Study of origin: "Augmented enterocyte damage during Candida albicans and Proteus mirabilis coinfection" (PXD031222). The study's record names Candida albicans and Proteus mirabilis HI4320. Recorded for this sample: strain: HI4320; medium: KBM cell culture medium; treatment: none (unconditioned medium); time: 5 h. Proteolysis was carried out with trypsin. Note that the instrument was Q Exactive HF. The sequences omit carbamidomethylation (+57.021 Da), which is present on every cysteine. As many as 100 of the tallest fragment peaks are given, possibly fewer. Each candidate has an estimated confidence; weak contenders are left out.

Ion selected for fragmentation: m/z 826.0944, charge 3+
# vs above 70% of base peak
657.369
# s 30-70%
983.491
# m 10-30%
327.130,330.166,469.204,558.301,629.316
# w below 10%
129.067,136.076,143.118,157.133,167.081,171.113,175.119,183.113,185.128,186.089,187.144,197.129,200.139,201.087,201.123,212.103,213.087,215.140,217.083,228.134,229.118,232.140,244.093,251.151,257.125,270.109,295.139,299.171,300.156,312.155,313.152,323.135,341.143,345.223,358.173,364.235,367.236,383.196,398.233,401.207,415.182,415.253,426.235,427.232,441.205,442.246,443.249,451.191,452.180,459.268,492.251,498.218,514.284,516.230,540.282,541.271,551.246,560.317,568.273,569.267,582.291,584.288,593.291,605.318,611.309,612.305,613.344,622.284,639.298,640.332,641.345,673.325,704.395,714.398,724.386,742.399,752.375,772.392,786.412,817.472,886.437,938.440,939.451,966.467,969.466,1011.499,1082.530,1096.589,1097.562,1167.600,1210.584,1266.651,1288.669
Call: ITDLADLPDGAQVAIPNDPTNLGR (0.99)
Mods: none
Mass error: +0.3 ppm
Share of listed intensity explained: 74%
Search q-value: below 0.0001
Organism: Proteus mirabilis
Neutral mass: 2475.261 Da
Fragment matches: 657.369: y6, 983.491: y9, 469.204: int. PDGAQ, 330.166: b3, 629.316: b6, 327.130: int. PND, 742.399: b7, 611.309: b6-H2O, 270.109: int. PDG, 175.119: y1, 341.143: int. PDGA, 568.273: int. PDGAQV, 312.155: b3-H2O, 1096.589: y10, 724.386: b7-H2O, 886.437: y8, 640.332: y6-NH3, 1167.600: y11, 300.156: int. DLA, 313.152: int. PTN, 232.140: y2, 295.139: int. PTN-H2O, 772.392: y7, 215.140: b2, 229.118: int. DL, 415.182: int. DLAD, 443.249: b4, 299.171: int. AQV, 213.087: int. PD, 426.235: int. PTNL, 514.284: b5, 966.467: y9-NH3, 1210.584: b12, 201.123: int. DL-CO, 187.144: a2, 212.103: int. PN, 157.133: int. LA-CO, 345.223: y3, 228.134: int. QV, 185.128: int. LA, 200.139: int. QV-CO, 714.398: a7, 1011.499: b10, 257.125: int. GAQ, 197.129: b2-H2O, 540.282: y10-NH3++, 1082.530: b11, 217.083: int. TD, 560.317: y5, 459.268: y4, 415.253: a4, 171.113: int. VA, 492.251: y9++, 244.093: int. DGA, 129.067: int. GA, 442.246: y4-NH3, 143.118: int. VA-CO